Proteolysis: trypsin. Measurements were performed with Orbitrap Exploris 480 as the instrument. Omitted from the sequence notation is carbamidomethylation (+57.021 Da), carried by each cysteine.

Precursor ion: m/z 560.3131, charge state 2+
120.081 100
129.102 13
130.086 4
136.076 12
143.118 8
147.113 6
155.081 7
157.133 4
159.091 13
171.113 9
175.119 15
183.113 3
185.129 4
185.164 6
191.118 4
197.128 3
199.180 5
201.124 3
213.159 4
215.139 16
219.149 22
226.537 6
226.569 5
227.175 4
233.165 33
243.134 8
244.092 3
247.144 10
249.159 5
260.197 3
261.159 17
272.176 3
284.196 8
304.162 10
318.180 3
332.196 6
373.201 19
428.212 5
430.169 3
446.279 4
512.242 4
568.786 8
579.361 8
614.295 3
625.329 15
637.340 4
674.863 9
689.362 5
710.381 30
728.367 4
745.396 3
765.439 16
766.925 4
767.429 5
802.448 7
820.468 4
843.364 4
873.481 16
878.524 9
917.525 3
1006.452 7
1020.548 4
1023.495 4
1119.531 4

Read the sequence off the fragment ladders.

Converting the precursor at m/z 560.3131 (2+) to neutral mass gives 1118.612 Da.

y ions in order from the C-terminus, measured from water plus a proton (19.018):
y1 147.113: +128.095 = K
y2 260.197: +113.084 = L/I
y3 446.279: +186.082 = W
y5 689.362: +243.083 = tentatively D + Q, or E + N, or G + W, order unknown
y6 802.448: +113.086 = L/I
y7 873.481: +71.033 = A
y8 1020.548: +147.067 = F
Last y -> MH+ (whole peptide): 99.07 = V

In the b series, reading runs from the N-terminus and begins at a proton (1.007):
b2 247.144: +246.137 = tentatively F + V, order unknown
b3 318.180: +71.036 = A

From these steps alone: VFAL[gap 243.083]WLK. Each L may be isoleucine.

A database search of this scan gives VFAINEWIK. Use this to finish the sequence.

243.083: NE, 243.086 by calculation
Whole peptide: calculated 1118.612 Da, measured 1118.612.

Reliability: 99%
Fragment ions: immonium F 120.081; y1-H2O 129.102; y1-NH3 130.086; y1 147.113; immonium W 159.091; a2 219.149; b2 247.144; y2 260.197; b3 318.180; int FAI 332.196; int AINE 428.212; int NEW 430.169; y3 446.279; y5 689.362; y6 802.448; y7 873.481; y8 1020.548